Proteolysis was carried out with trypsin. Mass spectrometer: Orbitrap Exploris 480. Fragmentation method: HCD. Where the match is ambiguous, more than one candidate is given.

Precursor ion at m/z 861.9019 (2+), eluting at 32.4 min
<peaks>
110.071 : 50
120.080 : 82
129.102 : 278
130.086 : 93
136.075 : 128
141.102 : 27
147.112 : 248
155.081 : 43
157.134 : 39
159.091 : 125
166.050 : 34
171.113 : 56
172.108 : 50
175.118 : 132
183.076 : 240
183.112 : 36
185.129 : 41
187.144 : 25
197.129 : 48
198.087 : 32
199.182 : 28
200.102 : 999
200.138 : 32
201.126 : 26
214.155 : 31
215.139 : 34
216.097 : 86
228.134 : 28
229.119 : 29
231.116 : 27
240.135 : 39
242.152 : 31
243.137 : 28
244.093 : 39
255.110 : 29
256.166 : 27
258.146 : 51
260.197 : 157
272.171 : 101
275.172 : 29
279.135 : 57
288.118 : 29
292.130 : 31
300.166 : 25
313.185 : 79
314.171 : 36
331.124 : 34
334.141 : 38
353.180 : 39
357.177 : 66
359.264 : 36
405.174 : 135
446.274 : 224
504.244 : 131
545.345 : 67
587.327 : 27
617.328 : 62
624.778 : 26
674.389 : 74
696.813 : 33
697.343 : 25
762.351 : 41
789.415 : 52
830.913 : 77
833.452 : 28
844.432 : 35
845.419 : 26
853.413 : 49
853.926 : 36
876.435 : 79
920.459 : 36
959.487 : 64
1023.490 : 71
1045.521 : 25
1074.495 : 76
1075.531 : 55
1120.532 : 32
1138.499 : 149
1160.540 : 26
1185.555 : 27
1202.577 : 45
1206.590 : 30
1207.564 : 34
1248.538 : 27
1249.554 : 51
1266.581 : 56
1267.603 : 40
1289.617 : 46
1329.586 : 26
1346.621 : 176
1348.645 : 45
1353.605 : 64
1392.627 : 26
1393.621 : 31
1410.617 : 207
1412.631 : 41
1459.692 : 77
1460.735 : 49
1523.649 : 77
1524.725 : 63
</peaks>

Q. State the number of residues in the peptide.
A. 15 residues in total.

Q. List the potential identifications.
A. AQIGSQDM[Oxidation]SDEVWLK
Certainty: 99%

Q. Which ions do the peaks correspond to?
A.
200.102 b2
129.102 y1-H2O
147.112 y1
183.076 b2-NH3
446.274 y3
1410.617 y12
1346.621 y12-CH4SO
260.197 y2
1138.499 y9
159.091 imm(W)
130.086 y1-NH3
216.097 int SQ
876.435 y7
313.185 b3
674.389 y5
1023.490 y8
545.345 y4
1353.605 y11
959.487 y8-CH4SO
1266.581 y10
171.113 int IG
789.415 y6
1249.554 y10-NH3
258.146 int IGS
172.108 a2
762.351 y13²⁺
353.180 b4-NH3
244.093 int QD
240.135 int IGS-H2O
331.124 int SQD
696.813 y12-H2O²⁺
198.087 int SQ-H2O
1393.621 y12-NH3
229.119 int EV
1248.538 y10-H2O
624.778 y10-H2O²⁺
1392.627 y12-H2O

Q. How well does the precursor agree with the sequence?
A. With a calculated m/z of 861.9038, the error comes to -2.2 ppm.

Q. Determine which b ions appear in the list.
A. b2 and b3.

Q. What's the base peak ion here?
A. Ion: b2. m/z: 200.102. Corresponds to the first 2 residues (AQ), charge 1+.